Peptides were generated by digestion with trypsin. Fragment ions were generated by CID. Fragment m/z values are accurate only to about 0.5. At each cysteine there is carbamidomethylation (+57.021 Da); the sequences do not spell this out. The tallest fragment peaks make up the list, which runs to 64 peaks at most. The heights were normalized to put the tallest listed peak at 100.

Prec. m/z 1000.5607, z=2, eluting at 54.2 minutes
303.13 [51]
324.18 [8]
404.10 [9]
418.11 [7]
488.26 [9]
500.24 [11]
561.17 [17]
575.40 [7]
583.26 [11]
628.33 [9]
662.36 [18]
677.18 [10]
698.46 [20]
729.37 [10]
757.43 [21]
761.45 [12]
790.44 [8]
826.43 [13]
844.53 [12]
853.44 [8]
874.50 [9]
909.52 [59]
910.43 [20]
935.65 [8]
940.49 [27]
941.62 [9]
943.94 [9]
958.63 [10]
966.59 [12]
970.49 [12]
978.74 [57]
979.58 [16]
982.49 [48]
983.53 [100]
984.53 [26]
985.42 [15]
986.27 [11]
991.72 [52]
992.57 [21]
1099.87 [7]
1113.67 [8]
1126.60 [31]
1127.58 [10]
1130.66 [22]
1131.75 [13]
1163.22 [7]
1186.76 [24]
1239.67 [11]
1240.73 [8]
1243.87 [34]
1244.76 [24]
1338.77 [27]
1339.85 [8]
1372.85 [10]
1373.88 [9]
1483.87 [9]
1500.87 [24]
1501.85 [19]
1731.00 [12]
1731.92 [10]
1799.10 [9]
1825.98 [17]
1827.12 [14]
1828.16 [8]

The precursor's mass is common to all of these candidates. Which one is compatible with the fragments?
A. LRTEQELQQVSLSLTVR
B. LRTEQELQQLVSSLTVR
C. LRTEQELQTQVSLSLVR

Choice B, LRTEQELQQLVSSLTVR.

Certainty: very high
Assigned peaks: y4 at 488.26, y5 at 575.40, y6 at 662.36, y7 at 761.45, y8 at 874.50, y10 at 1130.66, y11 at 1243.87, y12 at 1372.85, y13 at 1500.87, y15 at 1731.00, y16++ at 943.94, b4 at 500.24, b5 at 628.33, b6 at 757.43, b9 at 1126.60, b10 at 1239.67, b11 at 1338.77, b16 at 1825.98, y10-NH3 at 1113.67, y13-NH3 at 1483.87, b7-NH3 at 853.44, a6 at 729.37, precursor-H2O++ at 991.72, b9 isotope at 1127.58, y10 isotope at 1131.75, b10 isotope at 1240.73, y11 isotope at 1244.76, b11 isotope at 1339.85, y12 isotope at 1373.88, y13 isotope at 1501.85, y15 isotope at 1731.92, b16 isotope at 1827.12